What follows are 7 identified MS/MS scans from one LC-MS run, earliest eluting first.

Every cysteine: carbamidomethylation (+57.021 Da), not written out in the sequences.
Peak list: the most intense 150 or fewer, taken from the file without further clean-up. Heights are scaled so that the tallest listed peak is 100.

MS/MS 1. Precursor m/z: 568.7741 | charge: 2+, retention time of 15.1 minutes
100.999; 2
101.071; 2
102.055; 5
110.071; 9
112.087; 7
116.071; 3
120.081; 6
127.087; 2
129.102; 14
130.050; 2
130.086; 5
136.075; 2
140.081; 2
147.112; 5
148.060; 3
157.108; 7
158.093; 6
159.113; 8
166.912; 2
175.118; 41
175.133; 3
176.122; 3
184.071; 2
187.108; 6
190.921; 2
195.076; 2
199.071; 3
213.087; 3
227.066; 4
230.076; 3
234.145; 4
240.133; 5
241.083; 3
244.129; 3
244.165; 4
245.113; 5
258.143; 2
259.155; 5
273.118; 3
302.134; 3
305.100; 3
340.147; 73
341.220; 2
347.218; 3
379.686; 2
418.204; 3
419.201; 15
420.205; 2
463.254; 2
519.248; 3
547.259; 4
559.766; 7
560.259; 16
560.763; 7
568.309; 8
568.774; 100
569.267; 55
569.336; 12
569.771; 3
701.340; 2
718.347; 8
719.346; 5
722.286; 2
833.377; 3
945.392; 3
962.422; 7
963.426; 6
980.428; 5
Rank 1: RFDAQTGADR [probable]
Modifications: none
Backbone bonds with an ion: 6 of 9
Measured neutral mass: 1135.534 Da
Labelled peaks:
175.12  y(1)
418.20  y(4)
519.25  y(5)
718.35  y(7)
833.38  y(8)
980.43  y(9)
419.20  b(3)
962.42  b(9)
157.11  y(1)-H2O
158.09  y(1)-NH3
273.12  y(2)-NH3
701.34  b(6)-H2O
379.69  b(7)-H2O²⁺
945.39  b(9)-NH3
559.77  precursor-H2O²⁺
560.26  precursor-NH3²⁺
568.77  precursor²⁺
101.07  imm Q
112.09  imm R-NH3
120.08  imm F
176.12  y(1) iso1
420.21  b(3) iso1
560.76  precursor-NH3²⁺ iso1
719.35  y(7) iso1
963.43  b(9) iso1

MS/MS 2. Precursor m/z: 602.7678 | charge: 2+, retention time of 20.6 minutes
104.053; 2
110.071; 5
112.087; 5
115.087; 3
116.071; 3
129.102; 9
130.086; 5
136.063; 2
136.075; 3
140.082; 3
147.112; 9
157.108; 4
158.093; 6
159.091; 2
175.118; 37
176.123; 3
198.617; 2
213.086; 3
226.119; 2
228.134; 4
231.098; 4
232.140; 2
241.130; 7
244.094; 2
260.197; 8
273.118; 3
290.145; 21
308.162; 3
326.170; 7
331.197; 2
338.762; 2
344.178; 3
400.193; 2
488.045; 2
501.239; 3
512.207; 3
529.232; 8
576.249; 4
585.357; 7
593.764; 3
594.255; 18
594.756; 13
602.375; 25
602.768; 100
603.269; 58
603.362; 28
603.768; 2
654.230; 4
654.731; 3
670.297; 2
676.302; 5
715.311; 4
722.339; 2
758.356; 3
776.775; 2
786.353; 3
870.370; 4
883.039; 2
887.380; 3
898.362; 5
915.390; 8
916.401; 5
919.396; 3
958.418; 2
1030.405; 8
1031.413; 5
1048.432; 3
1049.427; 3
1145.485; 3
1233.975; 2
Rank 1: RENEWAEDR [secure]
Modifications: none
Backbone bonds with an ion: 8 of 8
Measured neutral mass: 1203.521 Da
Labelled peaks:
175.12  y(1)
290.15  y(2)
676.30  y(5)
919.40  y(7)
1048.43  y(8)
400.19  b(3)
529.23  b(4)
715.31  b(5)
786.35  b(6)
915.39  b(7)
1030.41  b(8)
157.11  y(1)-H2O
158.09  y(1)-NH3
273.12  y(2)-NH3
512.21  b(4)-NH3
898.36  b(7)-NH3
501.24  a(4)
758.36  a(6)
593.76  precursor-H2O²⁺
594.26  precursor-NH3²⁺
602.77  precursor²⁺
244.09  int EN
112.09  imm R-NH3
159.09  imm W
176.12  y(1) iso1
594.76  precursor-NH3²⁺ iso1
603.27  precursor²⁺ iso1
603.77  precursor²⁺ iso2
916.40  b(7) iso1
1031.41  b(8) iso1
1049.43  y(8) iso1

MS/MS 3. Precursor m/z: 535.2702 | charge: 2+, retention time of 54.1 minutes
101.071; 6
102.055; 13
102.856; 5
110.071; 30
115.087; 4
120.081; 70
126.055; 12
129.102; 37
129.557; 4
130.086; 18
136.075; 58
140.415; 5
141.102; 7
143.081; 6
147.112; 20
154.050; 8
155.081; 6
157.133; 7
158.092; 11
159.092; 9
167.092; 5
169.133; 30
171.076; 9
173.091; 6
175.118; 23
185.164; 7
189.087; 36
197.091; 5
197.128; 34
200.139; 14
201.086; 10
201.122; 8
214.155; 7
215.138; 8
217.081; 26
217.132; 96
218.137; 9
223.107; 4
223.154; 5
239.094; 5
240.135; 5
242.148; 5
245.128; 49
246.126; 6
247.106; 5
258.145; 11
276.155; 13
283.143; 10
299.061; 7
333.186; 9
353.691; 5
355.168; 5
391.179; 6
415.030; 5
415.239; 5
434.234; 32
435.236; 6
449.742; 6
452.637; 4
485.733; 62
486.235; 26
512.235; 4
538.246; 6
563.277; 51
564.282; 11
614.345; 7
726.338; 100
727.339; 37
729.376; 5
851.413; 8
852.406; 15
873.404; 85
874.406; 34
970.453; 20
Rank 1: VPFYETSAR [secure]
Modifications: none
Backbone bonds with an ion: 7 of 8
Measured neutral mass: 1068.526 Da
Labelled peaks:
175.12  y(1)
333.19  y(3)
434.23  y(4)
563.28  y(5)
726.34  y(6)
873.40  y(7)
970.45  y(8)
485.73  y(8)²⁺
197.13  b(2)
158.09  y(1)-NH3
169.13  a(2)
171.08  int TS-H2O
189.09  int TS
217.13  int PF-CO
245.13  int PF
102.06  imm E
120.08  imm F
136.08  imm Y
218.14  int PF-CO iso1
435.24  y(4) iso1
486.24  y(8)²⁺ iso1
564.28  y(5) iso1
727.34  y(6) iso1
874.41  y(7) iso1

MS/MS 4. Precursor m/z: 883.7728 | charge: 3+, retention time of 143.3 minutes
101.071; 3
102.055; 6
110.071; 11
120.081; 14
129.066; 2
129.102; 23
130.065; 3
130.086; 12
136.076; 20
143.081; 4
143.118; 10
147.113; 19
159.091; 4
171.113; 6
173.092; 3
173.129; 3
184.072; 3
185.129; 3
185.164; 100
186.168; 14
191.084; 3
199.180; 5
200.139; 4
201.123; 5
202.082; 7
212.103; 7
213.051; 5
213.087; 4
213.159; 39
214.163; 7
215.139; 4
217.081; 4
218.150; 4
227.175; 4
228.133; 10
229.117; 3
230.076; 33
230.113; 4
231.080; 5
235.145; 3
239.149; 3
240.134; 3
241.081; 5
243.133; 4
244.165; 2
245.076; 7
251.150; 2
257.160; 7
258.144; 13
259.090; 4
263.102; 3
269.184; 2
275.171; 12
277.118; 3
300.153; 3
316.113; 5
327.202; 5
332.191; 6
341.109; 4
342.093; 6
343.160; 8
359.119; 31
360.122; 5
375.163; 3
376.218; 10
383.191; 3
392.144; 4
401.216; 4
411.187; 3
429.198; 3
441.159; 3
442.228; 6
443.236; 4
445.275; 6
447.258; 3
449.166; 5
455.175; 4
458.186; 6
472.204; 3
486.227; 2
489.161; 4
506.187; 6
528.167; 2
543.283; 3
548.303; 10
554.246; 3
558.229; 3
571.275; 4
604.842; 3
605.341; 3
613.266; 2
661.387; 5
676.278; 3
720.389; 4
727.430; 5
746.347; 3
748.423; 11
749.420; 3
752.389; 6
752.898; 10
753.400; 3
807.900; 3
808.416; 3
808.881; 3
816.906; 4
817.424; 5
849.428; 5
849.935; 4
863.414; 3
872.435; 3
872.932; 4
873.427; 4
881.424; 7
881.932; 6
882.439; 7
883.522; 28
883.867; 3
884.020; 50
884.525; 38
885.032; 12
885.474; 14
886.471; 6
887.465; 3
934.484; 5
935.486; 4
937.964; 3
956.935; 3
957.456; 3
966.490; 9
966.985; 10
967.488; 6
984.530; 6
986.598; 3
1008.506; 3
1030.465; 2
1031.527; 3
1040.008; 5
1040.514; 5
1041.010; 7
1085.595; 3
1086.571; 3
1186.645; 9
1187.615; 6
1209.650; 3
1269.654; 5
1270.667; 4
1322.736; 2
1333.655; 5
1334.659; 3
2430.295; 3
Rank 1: VINDEFGIEEGLM(ox)TTVHSITATQK [secure]
Modifications: oxidation on M13
Backbone bonds with an ion: 21 of 23
Measured neutral mass: 2648.297 Da
Labelled peaks:
147.11  y(1)
275.17  y(2)
376.22  y(3)
447.26  y(4)
548.30  y(5)
661.39  y(6)
748.42  y(7)
885.47  y(8)
984.53  y(9)
1085.60  y(10)
1186.65  y(11)
1333.66  y(12)
752.39  y(14)²⁺
816.91  y(15)²⁺
881.42  y(16)²⁺
937.96  y(17)²⁺
966.49  y(18)²⁺
1040.01  y(19)²⁺
213.16  b(2)
327.20  b(3)
442.23  b(4)
571.28  b(5)
129.10  y(1)-H2O
130.09  y(1)-NH3
257.16  y(2)-H2O
258.14  y(2)-NH3
807.90  y(15)-H2O²⁺
808.42  y(15)-NH3²⁺
872.44  y(16)-H2O²⁺
872.93  y(16)-NH3²⁺
934.48  y(18)-CH4SO²⁺
1031.53  y(19)-NH3²⁺
554.25  b(5)-NH3
185.16  a(2)
143.12  int GI-CO
171.11  int GI
173.09  int TA
173.13  int TV-CO
200.14  int IN-CO
201.12  int TV
202.08  int ND-CO
212.10  int TQ-H2O
215.14  int IT
217.08  int DE-CO
228.13  int IN
230.08  int ND
230.11  int TQ
241.08  int EE-H2O
243.13  int IE
245.08  int DE
259.09  int EE
277.12  int EF
300.15  int GIE
316.11  int EEG
341.11  int NDE-H2O
343.16  int IND
359.12  int NDE
392.14  int DEF
429.20  int GIEE
449.17  int DEFG
472.20  int INDE
506.19  int NDEF
101.07  imm Q
102.06  imm E
110.07  imm H
120.08  imm F
186.17  a(2) iso1
214.16  b(2) iso1
231.08  int ND iso1
360.12  int NDE iso1
749.42  y(7) iso1
873.43  y(16)-NH3²⁺ iso1
881.93  y(16)²⁺ iso1
882.44  y(16)²⁺ iso2
886.47  y(8) iso1
966.99  y(18)²⁺ iso1
967.49  y(18)²⁺ iso2
1040.51  y(19)²⁺ iso1
1041.01  y(19)²⁺ iso2
1334.66  y(12) iso1

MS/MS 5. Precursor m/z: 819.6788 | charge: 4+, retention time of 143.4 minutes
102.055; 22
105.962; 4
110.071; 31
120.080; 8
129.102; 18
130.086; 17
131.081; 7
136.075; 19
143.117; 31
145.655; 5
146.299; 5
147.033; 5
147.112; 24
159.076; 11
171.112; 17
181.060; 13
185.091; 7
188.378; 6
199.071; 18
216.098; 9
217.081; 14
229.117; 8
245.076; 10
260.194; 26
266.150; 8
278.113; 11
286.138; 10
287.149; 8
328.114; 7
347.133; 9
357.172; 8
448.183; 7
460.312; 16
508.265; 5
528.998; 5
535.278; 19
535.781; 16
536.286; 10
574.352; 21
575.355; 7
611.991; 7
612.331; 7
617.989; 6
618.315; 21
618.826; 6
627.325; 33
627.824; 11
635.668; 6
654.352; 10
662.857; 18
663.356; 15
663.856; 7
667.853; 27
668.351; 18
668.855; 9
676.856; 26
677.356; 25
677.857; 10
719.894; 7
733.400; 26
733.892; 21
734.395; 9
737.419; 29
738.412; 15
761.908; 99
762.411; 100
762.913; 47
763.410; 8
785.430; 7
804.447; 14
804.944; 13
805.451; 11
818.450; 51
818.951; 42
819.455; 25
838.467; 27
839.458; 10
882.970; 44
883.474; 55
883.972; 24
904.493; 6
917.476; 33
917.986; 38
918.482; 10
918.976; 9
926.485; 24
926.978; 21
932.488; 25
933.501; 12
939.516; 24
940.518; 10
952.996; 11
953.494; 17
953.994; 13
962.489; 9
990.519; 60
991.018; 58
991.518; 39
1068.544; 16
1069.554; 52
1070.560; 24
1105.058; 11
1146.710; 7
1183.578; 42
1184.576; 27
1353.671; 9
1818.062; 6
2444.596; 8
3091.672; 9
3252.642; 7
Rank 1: FRAPEALFHPSVLGLESAGIDETTYNSILK [secure]
Modifications: none
Backbone bonds with an ion: 20 of 29
Measured neutral mass: 3274.686 Da
Labelled peaks:
147.11  y(1)
260.19  y(2)
460.31  y(4)
574.35  y(5)
737.42  y(6)
838.47  y(7)
939.52  y(8)
1068.54  y(9)
1183.58  y(10)
1353.67  y(12)
962.49  y(18)²⁺
785.43  b(7)
932.49  b(8)
1069.55  b(9)
535.28  b(9)²⁺
627.33  b(11)²⁺
676.86  b(12)²⁺
733.40  b(13)²⁺
761.91  b(14)²⁺
508.27  b(14)³⁺
882.97  b(16)²⁺
926.49  b(17)²⁺
617.99  b(17)³⁺
990.52  b(19)²⁺
129.10  y(1)-H2O
130.09  y(1)-NH3
287.15  b(2)-NH3
618.32  b(11)-H2O²⁺
667.85  b(12)-H2O²⁺
917.48  b(17)-H2O²⁺
953.00  b(18)-H2O²⁺
953.49  b(18)-NH3²⁺
904.49  a(8)
131.08  int SA-CO
143.12  int LG-CO
159.08  int SA
171.11  int LG
185.09  int PS
199.07  int ES-H2O
216.10  int SAG
217.08  int ES
229.12  int ID
245.08  int DE
278.11  int YN
286.14  int GID
102.06  imm E
110.07  imm H
120.08  imm F
136.08  imm Y
535.78  b(9)²⁺ iso1
536.29  b(9)²⁺ iso2
575.36  y(5) iso1
627.82  b(11)²⁺ iso1
668.35  b(12)-H2O²⁺ iso1
668.86  b(12)-H2O²⁺ iso2
677.36  b(12)²⁺ iso1
677.86  b(12)²⁺ iso2
762.41  b(14)²⁺ iso1
762.91  b(14)²⁺ iso2
763.41  b(14)²⁺ iso3
883.47  b(16)²⁺ iso1
883.97  b(16)²⁺ iso2
917.99  b(17)-H2O²⁺ iso1
918.48  b(17)-H2O²⁺ iso2
918.98  b(17)-H2O²⁺ iso3
940.52  y(8) iso1
953.99  b(18)-NH3²⁺ iso1
991.02  b(19)²⁺ iso1
991.52  b(19)²⁺ iso2
1070.56  b(9) iso1
1184.58  y(10) iso1

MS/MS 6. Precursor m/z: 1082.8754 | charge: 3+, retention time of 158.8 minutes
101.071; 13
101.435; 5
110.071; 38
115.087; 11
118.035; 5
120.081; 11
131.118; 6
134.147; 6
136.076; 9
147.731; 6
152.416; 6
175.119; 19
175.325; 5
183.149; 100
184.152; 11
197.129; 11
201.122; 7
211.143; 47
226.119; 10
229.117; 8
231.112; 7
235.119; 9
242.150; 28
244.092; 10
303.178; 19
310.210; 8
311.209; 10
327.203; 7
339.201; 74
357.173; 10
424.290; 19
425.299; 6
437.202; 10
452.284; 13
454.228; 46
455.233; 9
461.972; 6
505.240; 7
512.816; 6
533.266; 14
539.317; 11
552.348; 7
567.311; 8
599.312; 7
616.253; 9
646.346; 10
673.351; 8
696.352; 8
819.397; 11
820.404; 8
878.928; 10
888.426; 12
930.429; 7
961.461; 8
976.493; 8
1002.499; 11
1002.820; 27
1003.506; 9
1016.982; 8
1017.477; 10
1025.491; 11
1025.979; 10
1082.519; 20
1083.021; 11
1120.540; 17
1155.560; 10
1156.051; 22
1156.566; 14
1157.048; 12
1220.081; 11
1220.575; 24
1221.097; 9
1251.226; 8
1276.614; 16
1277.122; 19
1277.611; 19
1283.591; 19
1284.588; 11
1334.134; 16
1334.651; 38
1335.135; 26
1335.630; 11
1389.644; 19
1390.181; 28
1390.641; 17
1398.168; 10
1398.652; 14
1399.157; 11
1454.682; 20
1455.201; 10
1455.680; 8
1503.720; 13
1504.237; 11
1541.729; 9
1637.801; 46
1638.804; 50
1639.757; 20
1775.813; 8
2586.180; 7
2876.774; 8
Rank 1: AGLPLQDLEFIQFHPSGIYGSGCLITEGAR [secure]
Modifications: only the fixed ones
Backbone bonds with an ion: 17 of 29
Measured neutral mass: 3245.604 Da
Labelled peaks:
175.12  y(1)
303.18  y(3)
533.27  y(5)
646.35  y(6)
976.49  y(9)
1120.54  y(11)
1283.59  y(12)
1637.80  y(16)
819.40  y(16)²⁺
961.46  y(18)²⁺
1025.49  y(19)²⁺
1155.56  y(21)²⁺
1220.08  y(22)²⁺
1276.61  y(23)²⁺
1334.13  y(24)²⁺
1398.17  y(25)²⁺
1002.50  y(27)³⁺
242.15  b(3)
339.20  b(4)
452.28  b(5)
878.93  y(17)-H2O²⁺
1016.98  y(19)-NH3²⁺
1389.64  y(25)-NH3²⁺
1156.05  b(22)-NH3²⁺
101.07  a(2)
311.21  a(4)
424.29  a(5)
357.17  int LQD
454.23  int PLQD
567.31  int PLQDL
696.35  int PLQDLE
110.07  imm H
120.08  imm F
136.08  imm Y
455.23  int PLQD iso1
1017.48  y(19)-NH3²⁺ iso1
1220.58  y(22)²⁺ iso1
1277.12  y(23)²⁺ iso1
1284.59  y(12) iso1
1638.80  y(16) iso1

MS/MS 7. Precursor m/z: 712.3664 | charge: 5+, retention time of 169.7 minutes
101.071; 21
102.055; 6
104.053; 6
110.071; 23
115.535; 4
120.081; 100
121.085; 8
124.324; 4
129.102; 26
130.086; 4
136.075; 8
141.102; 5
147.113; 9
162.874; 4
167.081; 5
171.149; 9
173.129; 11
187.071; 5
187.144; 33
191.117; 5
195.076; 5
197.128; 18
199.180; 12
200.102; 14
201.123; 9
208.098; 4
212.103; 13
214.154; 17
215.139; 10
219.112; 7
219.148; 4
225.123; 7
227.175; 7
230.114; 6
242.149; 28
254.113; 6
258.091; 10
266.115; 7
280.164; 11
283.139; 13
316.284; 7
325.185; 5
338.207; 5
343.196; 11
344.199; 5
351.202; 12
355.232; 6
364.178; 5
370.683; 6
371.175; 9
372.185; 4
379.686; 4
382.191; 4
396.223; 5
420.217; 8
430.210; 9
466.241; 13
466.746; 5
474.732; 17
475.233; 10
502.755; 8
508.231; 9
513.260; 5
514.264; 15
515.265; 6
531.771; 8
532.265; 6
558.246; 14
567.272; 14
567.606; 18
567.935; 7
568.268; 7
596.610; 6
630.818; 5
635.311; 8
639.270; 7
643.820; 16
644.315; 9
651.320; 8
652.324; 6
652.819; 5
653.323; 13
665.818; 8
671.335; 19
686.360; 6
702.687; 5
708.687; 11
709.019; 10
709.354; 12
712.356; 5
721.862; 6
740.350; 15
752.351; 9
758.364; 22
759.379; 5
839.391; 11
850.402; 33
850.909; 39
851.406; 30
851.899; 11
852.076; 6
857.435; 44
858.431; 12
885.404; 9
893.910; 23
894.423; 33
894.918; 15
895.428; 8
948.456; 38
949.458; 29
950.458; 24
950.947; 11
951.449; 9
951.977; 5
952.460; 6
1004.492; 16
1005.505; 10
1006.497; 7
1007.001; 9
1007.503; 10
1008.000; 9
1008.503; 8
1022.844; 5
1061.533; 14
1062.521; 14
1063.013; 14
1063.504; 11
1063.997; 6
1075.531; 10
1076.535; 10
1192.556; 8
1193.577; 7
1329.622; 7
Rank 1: KGGEGELSVFAKQITLLSPCLHMLPAEHYGFK [secure]
Modifications: only the fixed ones
Backbone bonds with an ion: 18 of 31
Measured neutral mass: 3556.796 Da
Labelled peaks:
147.11  y(1)
351.20  y(3)
514.26  y(4)
651.32  y(5)
948.46  y(8)
474.73  y(8)²⁺
1061.53  y(9)
1192.56  y(10)
1329.62  y(11)
721.86  y(12)²⁺
850.40  y(14)²⁺
567.27  y(14)³⁺
893.91  y(15)²⁺
372.19  b(4)
558.25  b(6)
671.34  b(7)
758.36  b(8)
379.69  b(8)²⁺
857.44  b(9)
1004.49  b(10)
502.76  b(10)²⁺
1075.53  b(11)
129.10  y(1)-H2O
130.09  y(1)-NH3
885.40  y(15)-NH3²⁺
653.32  b(7)-H2O
740.35  b(8)-H2O
370.68  b(8)-H2O²⁺
371.18  b(8)-NH3²⁺
420.22  b(9)-H2O²⁺
173.13  int LS-CO
187.07  int GE
187.14  int IT-CO
191.12  int FA-CO
197.13  int IT-H2O
199.18  int LL-CO
201.12  int LS
214.15  int QI-CO
215.14  int IT
219.11  int FA
227.18  int LL
242.15  int QI
258.09  int PC
325.19  int QIT-H2O
343.20  int QIT
382.19  int LHM
508.23  int PCLH
639.27  int PCLHM
752.35  int PCLHML
101.07  imm Q
102.06  imm E
104.05  imm M
110.07  imm H
120.08  imm F
136.08  imm Y
121.09  imm F iso1
344.20  int QIT iso1
475.23  y(8)²⁺ iso1
515.27  y(4) iso1
567.61  y(14)³⁺ iso1
567.94  y(14)³⁺ iso2
568.27  y(14)³⁺ iso3
652.32  y(5) iso1
850.91  y(14)²⁺ iso1
851.41  y(14)²⁺ iso2
858.43  b(9) iso1
949.46  y(8) iso1
950.46  y(8) iso2
1076.54  b(11) iso1

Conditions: The sample material stems from Saccharomycopsis capsularis. Cells scraped from sporulation plates; PreOmics iST lysis, reduction, alkylation, LysC/trypsin digestion, with or without iST fractionation; C18 nanoLC (60 or 180 min) on Q Exactive, data-dependent top-12 HCD. Sample details: strain: CBS 5064; material: cells; treatment: sporulation conditions; medium: YM agar; time: 24 days at 25 °C. Proteolysis was carried out with trypsin. Instrument used: Q Exactive. Fragmentation used: HCD.